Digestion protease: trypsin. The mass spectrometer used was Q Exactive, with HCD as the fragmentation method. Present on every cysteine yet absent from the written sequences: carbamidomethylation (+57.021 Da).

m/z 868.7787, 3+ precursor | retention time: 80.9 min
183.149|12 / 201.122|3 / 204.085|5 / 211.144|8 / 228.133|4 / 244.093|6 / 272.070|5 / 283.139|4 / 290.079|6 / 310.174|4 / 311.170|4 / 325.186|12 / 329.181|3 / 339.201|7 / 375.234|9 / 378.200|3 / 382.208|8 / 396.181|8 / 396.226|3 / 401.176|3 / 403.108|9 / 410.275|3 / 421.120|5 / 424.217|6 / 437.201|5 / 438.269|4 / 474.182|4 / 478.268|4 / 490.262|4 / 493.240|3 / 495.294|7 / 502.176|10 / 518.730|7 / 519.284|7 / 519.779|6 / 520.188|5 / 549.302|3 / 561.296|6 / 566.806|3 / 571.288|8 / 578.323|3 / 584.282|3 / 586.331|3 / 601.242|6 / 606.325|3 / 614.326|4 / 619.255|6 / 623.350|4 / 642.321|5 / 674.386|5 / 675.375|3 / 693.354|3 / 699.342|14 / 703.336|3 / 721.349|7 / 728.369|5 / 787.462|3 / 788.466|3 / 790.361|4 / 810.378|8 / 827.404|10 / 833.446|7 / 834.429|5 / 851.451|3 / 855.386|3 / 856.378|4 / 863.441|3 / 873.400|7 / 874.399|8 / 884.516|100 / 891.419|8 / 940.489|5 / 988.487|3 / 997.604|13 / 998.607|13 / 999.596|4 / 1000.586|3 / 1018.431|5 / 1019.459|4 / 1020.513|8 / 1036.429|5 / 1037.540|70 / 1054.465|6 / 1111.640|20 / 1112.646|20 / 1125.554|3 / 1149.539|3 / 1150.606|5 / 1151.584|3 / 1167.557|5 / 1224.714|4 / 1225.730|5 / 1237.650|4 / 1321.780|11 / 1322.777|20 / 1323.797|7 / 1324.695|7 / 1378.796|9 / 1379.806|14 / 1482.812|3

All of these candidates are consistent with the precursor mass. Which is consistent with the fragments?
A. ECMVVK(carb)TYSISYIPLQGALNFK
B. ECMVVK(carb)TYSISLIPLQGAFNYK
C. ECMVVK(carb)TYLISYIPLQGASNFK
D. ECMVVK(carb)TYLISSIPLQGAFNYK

D, peptide ECMVVK(carb)TYLISSIPLQGAFNYK. In terms of matched b and y ions, the counts are 8 for A, 17 for B, 11 for C and 21 for D.

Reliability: strong
Peak identities:
- y9, 1037.540
- y6, 699.342
- y7, 827.404
- b4-H2O, 502.176
- b3-H2O, 403.108
- y4, 571.288
- y7-NH3, 810.378
- b7, 891.419
- y9-NH3, 1020.513
- y9^2, 519.284
- y12, 1324.695
- internal PLQ, 339.201
- b8-H2O^2, 518.730
- b7-H2O, 873.400
- b2, 290.079
- b5-H2O, 601.242
- y3, 424.217
- b8, 1054.465
- b5, 619.255
- b4, 520.188
- b9, 1167.557
- b3, 421.120
- y8, 940.489
- y5, 642.321
- b2-H2O, 272.070
- b7-H2O^2, 437.201
- y10, 1150.606
- internal PLQGAF, 614.326
- y2, 310.174
- b6, 790.361
- y11, 1237.650
- b9^2, 584.282
- b9-H2O, 1149.539
- internal K(carb)TYL, 549.302
- internal TYL, 378.200
- internal PLQG, 396.226